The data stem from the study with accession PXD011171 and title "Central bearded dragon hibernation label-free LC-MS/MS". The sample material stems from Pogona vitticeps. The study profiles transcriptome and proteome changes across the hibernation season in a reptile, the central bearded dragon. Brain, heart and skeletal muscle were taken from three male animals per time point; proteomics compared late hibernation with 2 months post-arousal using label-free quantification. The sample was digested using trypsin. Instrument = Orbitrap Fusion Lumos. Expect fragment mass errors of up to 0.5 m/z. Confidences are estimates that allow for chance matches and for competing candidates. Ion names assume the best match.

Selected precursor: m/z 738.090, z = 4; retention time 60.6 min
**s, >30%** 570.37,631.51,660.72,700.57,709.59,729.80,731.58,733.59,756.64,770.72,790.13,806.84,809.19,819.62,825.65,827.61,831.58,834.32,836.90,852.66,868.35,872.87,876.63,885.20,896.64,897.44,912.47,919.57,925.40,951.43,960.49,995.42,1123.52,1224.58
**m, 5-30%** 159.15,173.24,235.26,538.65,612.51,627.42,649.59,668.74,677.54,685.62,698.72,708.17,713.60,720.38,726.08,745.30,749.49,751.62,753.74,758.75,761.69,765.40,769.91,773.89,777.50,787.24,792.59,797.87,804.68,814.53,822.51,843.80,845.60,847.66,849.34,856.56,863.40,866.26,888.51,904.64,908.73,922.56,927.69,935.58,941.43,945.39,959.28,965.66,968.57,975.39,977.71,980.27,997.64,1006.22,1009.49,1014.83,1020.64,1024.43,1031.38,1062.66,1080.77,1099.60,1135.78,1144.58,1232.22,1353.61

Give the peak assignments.
700.57 -> y5, 831.58 -> y6, 960.49 -> y7, 1123.52 -> y8, 1224.58 -> y9, 1353.61 -> y10, 677.54 -> y10++, 769.91 -> y12++, 834.32 -> y13++, 885.20 -> y14++, 896.64 -> y22+++, 863.40 -> b15++, 995.42 -> b17++ or b9, 733.59 -> precursor-H2O++++, 159.15 -> imm W

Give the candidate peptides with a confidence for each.
VYPKSAGEYWTENAETYEMSFYKR (0.99)

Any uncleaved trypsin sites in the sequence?
Yes; the enzyme missed 2, after K4 and K23.